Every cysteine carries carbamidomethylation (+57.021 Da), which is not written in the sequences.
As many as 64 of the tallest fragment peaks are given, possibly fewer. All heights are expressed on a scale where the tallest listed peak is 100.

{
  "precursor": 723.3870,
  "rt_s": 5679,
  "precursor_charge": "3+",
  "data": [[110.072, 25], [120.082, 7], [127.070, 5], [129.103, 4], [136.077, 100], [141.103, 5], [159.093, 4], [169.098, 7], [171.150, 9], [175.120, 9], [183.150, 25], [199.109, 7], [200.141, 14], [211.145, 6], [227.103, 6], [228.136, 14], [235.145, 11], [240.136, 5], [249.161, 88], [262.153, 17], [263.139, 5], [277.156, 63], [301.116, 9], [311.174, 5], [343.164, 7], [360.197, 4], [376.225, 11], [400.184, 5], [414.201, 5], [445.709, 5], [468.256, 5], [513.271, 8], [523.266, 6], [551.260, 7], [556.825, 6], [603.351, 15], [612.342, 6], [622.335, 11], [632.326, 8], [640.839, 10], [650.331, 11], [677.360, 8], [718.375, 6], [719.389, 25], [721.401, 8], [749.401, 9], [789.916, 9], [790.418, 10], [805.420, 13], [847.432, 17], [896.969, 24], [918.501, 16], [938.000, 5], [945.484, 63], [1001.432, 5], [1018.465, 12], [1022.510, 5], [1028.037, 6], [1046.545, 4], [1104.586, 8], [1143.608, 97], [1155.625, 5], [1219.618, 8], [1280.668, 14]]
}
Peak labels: 175.120: y1, 262.153: y2, 603.351: y5, 718.375: y6, 918.501: y8, 1046.545: y9, 1143.608: y10, 1280.668: y11, 640.839: y11^2, 789.916: y14^2, 847.432: y15^2, 896.969: y16^2, 1028.037: y18^2, 277.156: b2, 376.225: b3, 513.271: b9^2, 632.326: y11-NH3^2, 938.000: y17-NH3^2, 1104.586: b10-H2O, 945.484: b17-NH3^2, 249.161: a2, 200.141: int(NL-CO), 228.136: int(NL), 235.145: int(YV-CO), 263.139: int(YV), 301.116: int(DAN), 400.184: int(VDAN), 414.201: int(DANL), 110.072: imm H, 136.077: imm Y, 790.418: y14^2 13C
Putative peptide: IYVVDANLHPQTVDVIESR, probability 99%
PTMs: none | Chemical formula: C96H154N26O31 | Calculated monoisotopic mass: 2167.1273 Da | Precursor mass error: +5.5 ppm | Share of listed intensity explained: 73% | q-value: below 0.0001 | Protein: Glycine cleavage system P protein (FOB64_005914, A0A8H6F0P4) | Position in protein: 200-218 | Taxon: Candida albicans | Measured neutral mass: 2167.139 Da | Residues the ladder does not order: A6-L8, T12-V13, V15-E17

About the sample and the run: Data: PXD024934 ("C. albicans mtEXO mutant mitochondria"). Sample origin: Candida albicans. The digest was prepared with trypsin. The instrument was LTQ Orbitrap Elite, and the fragmentation method was HCD.